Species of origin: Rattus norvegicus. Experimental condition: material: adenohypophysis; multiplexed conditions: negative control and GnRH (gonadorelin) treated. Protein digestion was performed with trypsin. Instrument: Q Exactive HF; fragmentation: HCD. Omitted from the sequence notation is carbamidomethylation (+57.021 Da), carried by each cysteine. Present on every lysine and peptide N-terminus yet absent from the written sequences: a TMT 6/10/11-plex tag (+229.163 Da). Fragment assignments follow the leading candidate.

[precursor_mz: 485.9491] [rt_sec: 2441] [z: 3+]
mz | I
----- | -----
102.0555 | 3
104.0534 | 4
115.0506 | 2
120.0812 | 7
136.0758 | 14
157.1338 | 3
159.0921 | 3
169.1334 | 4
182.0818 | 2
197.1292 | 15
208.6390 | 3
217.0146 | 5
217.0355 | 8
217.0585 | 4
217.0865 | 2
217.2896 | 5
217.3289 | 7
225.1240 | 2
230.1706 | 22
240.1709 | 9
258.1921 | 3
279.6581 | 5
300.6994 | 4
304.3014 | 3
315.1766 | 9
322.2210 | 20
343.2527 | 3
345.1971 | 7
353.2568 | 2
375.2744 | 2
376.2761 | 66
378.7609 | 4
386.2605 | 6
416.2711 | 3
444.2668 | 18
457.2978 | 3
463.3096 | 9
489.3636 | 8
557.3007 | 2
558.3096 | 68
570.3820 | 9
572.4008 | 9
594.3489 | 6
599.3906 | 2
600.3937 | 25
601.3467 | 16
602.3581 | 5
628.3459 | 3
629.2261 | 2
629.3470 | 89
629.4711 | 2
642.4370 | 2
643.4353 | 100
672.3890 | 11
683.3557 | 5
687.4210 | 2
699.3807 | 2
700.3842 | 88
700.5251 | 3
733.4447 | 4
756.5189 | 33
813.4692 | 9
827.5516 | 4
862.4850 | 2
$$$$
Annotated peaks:
376.2761 → y1
463.3096 → y2
594.3489 → y3
557.3007 → y7²⁺
343.2527 → b1
570.3820 → b3
733.4447 → b4
862.4850 → b5
102.0555 → imm E
104.0534 → imm M
136.0758 → imm Y
230.1706 → whole tag
Match: LINYEMSK [strong, 90%]
PTMs: only the fixed ones
Mass error: +3.1 ppm
Explained intensity: 18%
Cleavages seen: 6 of 7
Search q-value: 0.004